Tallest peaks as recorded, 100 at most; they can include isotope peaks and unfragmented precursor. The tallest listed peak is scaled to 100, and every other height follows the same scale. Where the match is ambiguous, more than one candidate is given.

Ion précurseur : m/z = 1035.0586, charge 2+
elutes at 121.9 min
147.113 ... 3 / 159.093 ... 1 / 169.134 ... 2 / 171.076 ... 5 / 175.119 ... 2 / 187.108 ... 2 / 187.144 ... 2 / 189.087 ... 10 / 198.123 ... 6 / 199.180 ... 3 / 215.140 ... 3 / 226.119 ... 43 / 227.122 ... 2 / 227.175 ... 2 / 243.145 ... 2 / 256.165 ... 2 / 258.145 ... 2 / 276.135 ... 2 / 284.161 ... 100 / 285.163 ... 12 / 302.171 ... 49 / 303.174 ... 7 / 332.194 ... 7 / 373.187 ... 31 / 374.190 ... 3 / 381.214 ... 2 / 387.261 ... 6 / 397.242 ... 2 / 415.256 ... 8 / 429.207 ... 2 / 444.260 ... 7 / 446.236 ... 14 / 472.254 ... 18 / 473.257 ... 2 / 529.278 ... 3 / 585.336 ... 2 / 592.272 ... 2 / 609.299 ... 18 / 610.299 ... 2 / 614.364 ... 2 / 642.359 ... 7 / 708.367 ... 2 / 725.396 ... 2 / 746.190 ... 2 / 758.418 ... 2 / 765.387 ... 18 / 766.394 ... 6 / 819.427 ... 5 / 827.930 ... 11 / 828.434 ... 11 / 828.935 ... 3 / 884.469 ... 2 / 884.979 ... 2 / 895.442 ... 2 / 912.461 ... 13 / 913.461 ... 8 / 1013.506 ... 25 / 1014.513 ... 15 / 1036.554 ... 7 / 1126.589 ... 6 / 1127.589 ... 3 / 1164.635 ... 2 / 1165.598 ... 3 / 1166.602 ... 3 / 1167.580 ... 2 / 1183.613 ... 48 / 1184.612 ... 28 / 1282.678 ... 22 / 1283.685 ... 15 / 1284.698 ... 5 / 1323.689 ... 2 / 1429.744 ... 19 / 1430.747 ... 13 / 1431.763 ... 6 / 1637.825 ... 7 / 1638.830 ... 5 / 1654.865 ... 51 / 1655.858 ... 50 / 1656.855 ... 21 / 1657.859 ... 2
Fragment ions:
ion	m/z
y1	147.113
y3	332.194
y4	446.236
y5	609.299
y6	708.367
y7	765.387
y8	912.461
y9	1013.506
y10	1126.589
y11	1183.613
y12	1282.678
y13	1429.744
y15	1654.865
y15++	827.930
y16++	884.469
b2	189.087
b3	302.171
b4	415.256
y2-NH3	258.145
y4-NH3	429.207
y5-NH3	592.272
y11-H2O	1165.598
y15-NH3	1637.825
y15-NH3++	819.427
b2-H2O	171.076
b3-H2O	284.161
b4-H2O	397.242
a4	387.261
int. TI-CO	187.144
int. PQ-CO	198.123
int. IL-CO	199.180
int. TI	215.140
int. PQ	226.119
int. IL	227.175
int. QF	276.135
int. PQF	373.187
int. PQFV	472.254
int. PQFVG	529.278
int. PQFVGL	642.359
int. PQ iso1	227.122
b3-H2O iso1	285.163
b3 iso1	303.174
int. PQF iso1	374.190
int. PQFV iso1	473.257
y5 iso1	610.299
y7 iso1	766.394
y15++ iso1	828.434
y15++ iso2	828.935
y8 iso1	913.461
y9 iso1	1014.513
y10 iso1	1127.589
y11-H2O iso1	1166.602
y11 iso1	1184.612
y12 iso1	1283.685
y12 iso2	1284.698
y13 iso1	1430.747
y15-NH3 iso1	1638.830
y15 iso1	1655.858
y15 iso2	1656.855
y15 iso3	1657.859
Interpretation: STILPQFVGLTFGVYNGQK
Reliability: 99%
Modifications: none
Molecular formula: C97H149N23O27
Precursor mass error: +1.6 ppm
Share of listed intensity explained: 94%
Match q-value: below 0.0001
Protein match: Small ribosomal subunit protein uS19 (rpsS, A1B031)
Precursor neutral mass: 2068.103 Da
Order not fixed by the main ion series: S1-T2, P5-Q6, G17-Q18

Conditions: The sample comes from Paracoccus denitrificans PD1222. Conditions of this sample: strain: PD1222; material: cells; time: mid-exponential phase; extract: SDS lysate, tryptic peptides (SP3). Peptides were generated by digestion with trypsin. Acquired on Q Exactive.